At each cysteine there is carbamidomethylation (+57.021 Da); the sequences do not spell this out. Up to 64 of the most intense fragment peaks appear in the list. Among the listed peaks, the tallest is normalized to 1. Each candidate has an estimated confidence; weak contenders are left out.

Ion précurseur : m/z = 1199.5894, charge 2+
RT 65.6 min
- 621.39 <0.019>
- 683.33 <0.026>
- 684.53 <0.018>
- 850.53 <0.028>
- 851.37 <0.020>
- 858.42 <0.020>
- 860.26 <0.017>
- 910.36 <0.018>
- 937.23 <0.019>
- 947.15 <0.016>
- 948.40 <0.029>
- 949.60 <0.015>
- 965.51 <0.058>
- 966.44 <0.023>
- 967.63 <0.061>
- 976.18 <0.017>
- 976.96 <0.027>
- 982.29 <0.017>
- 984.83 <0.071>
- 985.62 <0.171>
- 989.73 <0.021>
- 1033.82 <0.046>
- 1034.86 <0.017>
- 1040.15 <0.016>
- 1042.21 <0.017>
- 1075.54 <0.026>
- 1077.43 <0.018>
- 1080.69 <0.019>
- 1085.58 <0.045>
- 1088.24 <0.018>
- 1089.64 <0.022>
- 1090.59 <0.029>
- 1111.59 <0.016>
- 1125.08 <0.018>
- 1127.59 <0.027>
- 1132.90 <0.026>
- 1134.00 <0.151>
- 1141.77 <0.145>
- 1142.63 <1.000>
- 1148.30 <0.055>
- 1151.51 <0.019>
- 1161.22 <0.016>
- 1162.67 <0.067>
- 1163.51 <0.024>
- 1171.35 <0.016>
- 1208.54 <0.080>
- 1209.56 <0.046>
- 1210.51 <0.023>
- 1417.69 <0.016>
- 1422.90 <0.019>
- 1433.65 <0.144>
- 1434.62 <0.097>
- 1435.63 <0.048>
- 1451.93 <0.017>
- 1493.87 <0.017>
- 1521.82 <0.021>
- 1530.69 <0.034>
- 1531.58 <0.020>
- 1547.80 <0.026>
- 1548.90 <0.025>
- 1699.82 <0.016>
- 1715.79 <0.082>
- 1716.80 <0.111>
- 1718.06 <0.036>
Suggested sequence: DLSNPRPANPQPYAQQRAGNFG
Assignment confidence: 0.99
Mods: none | Molecular formula: C103H156N34O33 | Precursor mass error: +2.9 ppm | Intensity explained: 27% | Backbone bonds with an ion: 7 of 21 | Organism: Schizosaccharomyces pombe | Measured neutral mass: 2397.164 Da
Ions assigned: b6 at 683.33, b8 at 851.37, y16(2+) at 858.42, b9 at 965.51, b9 13C at 966.44, y20(2+) at 1085.58, y21(2+) at 1141.77, y11 at 1208.54, y11 13C at 1209.56, y13 at 1433.65, y13 13C at 1434.62, b14 at 1521.82, y14-NH3 at 1530.69, y14-NH3 13C at 1531.58, y14 at 1547.80, y14 13C at 1548.90, y16 at 1715.79

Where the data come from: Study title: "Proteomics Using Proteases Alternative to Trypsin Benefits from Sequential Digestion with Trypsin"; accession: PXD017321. The sample analysed here came from Schizosaccharomyces pombe OY26. Sample details: strain: oy26; material: whole cell lysate; extract: in-gel digest with AspN. Proteolytic enzyme: Asp-N. Setup: LTQ Orbitrap Elite, CID. Expect fragment mass errors of up to 0.5 m/z.